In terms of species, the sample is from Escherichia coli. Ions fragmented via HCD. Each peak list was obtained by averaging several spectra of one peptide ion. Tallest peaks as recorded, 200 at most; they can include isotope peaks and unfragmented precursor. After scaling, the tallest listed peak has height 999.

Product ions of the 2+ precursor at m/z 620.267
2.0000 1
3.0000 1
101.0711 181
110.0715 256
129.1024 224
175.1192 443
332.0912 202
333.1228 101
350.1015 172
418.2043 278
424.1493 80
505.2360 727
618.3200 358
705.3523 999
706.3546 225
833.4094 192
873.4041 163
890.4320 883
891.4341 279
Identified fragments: 705.35 [y7], 890.43 [y9], 505.24 [y5], 175.12 [y1], 618.32 [y6], 891.43 [y9 iso1], 418.20 [y4], 706.35 [y7 iso1], 332.09 [b3-H2O], 833.41 [y8], 101.07 [imm Q], 350.10 [b3], 873.40 [y9-NH3], 333.12 [internal M[Oxidation]GQ]
Call: DSM[Oxidation]GQSLSGGER
Probability: 99%
Modifications: oxidation on M3
Formula: C46H78N16O22S
Calculated mass: 1238.5197 Da
Explained intensity: 90%
Bonds covered: 7 of 11
Protein match: Lipopolysaccharide export system ATP-binding protein LptB (lptB, P0A9V1)
Stretches of unproven order: D1-M3, G9-E11